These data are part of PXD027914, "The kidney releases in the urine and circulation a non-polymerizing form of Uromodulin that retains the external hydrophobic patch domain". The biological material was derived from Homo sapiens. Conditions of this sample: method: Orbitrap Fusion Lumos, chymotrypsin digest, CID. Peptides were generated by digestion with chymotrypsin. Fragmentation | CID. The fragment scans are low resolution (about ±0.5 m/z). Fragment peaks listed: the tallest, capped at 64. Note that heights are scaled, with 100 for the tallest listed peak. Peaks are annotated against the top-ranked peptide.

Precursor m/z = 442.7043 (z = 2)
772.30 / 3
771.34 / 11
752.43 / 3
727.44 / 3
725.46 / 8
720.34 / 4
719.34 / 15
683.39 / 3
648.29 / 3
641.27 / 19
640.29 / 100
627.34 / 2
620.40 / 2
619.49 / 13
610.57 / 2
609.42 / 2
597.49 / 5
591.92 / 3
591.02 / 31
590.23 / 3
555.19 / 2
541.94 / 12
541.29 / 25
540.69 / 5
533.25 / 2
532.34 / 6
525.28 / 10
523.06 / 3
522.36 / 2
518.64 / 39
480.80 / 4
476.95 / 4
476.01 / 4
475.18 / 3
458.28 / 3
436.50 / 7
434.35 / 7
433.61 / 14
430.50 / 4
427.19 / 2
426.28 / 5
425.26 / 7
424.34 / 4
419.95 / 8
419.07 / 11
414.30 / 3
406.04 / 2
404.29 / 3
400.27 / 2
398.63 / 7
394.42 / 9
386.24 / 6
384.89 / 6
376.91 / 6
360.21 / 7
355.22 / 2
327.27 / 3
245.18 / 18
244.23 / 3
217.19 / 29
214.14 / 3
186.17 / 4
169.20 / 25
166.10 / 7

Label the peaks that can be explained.
640.29 → y5
217.19 → a2
641.27 → y5 isotope
245.18 → b2
719.34 → b6
433.61 → parent-H2O^2+
771.34 → y6
525.28 → y4
360.21 → b3
166.10 → y1
720.34 → b6 isotope
648.29 → b5
772.30 → y6 isotope

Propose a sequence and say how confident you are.
LMDC[Carbamidomethyl]KAF (99%)

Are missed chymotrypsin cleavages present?
Count: 1. Location: after L1.